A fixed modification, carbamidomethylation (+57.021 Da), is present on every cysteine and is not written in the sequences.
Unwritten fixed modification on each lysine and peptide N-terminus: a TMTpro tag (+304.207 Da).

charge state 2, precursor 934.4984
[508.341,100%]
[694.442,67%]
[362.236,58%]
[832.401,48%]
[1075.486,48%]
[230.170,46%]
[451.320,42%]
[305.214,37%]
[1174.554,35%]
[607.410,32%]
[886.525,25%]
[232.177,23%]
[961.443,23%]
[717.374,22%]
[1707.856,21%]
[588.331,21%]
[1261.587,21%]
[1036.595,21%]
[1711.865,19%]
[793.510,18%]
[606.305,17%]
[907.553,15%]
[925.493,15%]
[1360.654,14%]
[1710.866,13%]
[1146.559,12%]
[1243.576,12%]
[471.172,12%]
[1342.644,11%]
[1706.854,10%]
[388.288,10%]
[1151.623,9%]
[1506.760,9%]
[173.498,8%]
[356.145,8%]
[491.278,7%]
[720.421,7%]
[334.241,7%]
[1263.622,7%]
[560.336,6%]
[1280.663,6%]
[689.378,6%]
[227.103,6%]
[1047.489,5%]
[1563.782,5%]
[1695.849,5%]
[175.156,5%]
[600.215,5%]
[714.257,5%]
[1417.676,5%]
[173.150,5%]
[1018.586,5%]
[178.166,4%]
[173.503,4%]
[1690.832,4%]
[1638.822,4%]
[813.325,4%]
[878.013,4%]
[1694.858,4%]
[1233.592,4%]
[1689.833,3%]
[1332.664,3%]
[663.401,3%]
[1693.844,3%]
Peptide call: GPEEDENVSVGK [very high, 99%]
PTMs: only the fixed ones; Bond coverage: 10 of 11; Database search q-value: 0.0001; Protein: Sodium- and chloride-dependent glycine transporter 2 (Slc6a5, P58295); Species: Rattus norvegicus; Neutral mass: 1866.982 Da
Peak identities: 227.103: internal PE, 305.214: cleaved tag, 334.241: a1, 356.145: internal PEE, 362.236: b1, 451.320: y1, 471.172: internal PEED, 508.341: y2, 560.336: a3, 588.331: b3, 600.215: internal PEEDE, 607.410: y3, 689.378: a4, 694.442: y4, 714.257: internal PEEDEN, 717.374: b4, 793.510: y5, 832.401: b5, 907.553: y6, 925.493: p-18(2+), 961.443: b6, 1018.586: y7-18, 1036.595: y7, 1047.489: a7, 1075.486: b7, 1146.559: a8, 1151.623: y8, 1174.554: b8, 1233.592: a9, 1243.576: b9-18, 1261.587: b9, 1280.663: y9, 1332.664: a10, 1342.644: b10-18, 1360.654: b10, 1417.676: b11, 1506.760: y11

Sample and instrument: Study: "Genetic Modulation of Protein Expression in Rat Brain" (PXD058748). Taxon: Rattus norvegicus. Sample conditions: material: whole brain. Enzymatic digestion was performed using trypsin. Run on Orbitrap Fusion, fragmented with HCD.